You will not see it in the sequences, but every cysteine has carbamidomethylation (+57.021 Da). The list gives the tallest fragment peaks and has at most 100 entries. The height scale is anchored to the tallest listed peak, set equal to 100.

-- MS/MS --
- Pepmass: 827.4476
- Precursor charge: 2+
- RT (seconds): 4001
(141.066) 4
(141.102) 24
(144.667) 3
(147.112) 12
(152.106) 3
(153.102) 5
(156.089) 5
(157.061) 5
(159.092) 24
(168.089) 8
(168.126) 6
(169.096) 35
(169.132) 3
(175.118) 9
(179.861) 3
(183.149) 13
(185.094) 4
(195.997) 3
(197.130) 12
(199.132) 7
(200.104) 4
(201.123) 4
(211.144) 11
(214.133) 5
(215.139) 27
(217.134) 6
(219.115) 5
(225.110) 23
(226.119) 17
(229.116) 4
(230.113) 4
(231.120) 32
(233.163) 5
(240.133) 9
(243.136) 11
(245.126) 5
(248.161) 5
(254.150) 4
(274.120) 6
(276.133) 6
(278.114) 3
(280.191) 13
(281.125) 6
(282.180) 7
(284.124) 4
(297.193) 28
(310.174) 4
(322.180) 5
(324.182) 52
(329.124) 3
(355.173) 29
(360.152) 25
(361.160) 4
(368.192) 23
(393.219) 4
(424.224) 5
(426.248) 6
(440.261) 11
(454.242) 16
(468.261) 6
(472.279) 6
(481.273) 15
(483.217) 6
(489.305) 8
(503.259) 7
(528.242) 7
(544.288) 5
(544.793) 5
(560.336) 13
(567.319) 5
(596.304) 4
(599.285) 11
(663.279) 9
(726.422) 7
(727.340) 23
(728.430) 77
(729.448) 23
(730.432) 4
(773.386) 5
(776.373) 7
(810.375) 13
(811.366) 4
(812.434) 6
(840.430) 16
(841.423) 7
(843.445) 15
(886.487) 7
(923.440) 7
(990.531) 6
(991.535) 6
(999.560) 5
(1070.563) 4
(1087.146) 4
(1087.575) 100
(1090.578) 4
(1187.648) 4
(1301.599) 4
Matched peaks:
mz,ion
147.112,y1 +K
248.161,y2 +T
489.305,y4 +QI
560.336,y5 +A
728.430,y7 +PA
843.445,y8 +D
990.531,y9 +F
1087.575,y10 +P
544.288,y10 2+
211.144,b2 +IP
282.180,b3 +A
468.261,b4 +W
567.319,b5 +V
472.279,y4-NH3
1070.563,y10-NH3
183.149,a2
440.261,a4
240.133,PAA internal
284.124,DPA internal
355.173,PAW internal
360.152,PFD internal
368.192,PAAQ internal
454.242,PAWV internal
481.273,PAAQI internal
528.242,PFDPA internal
599.285,PFDPAA internal
159.092,immonium W
544.793,y10 2+ isotope
991.535,y9 isotope
Possible peptides:
#1 IPAWVPFDPAAQITK: 99%
Modified residues: none; Monoisotopic mass: 1652.8926 Da; Cleavages seen: 11 of 14; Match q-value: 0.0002; Source protein: Zinc-alpha-2-glycoprotein (AZGP1, P25311); Termini: one end was not made by the enzyme; Stretches of unproven order: I1-P2, P9-A10, Q12-I13

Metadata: The analysed material came from Homo sapiens. The study compares the proteome of whole ejaculate with the proteomes of seminal plasma and spermatozoa separated from the same ejaculate. The aim is to judge whether ejaculate can serve as a simple specimen for protein markers of male fertility. Semen came from three healthy normozoospermic fertile donors; each fraction was measured by label-free shotgun proteomics with technical replicate injections. Sample details: material: seminal plasma; clinical group: healthy normozoospermic fertile. The sample was digested using trypsin. Spectrometer: Q Exactive HF.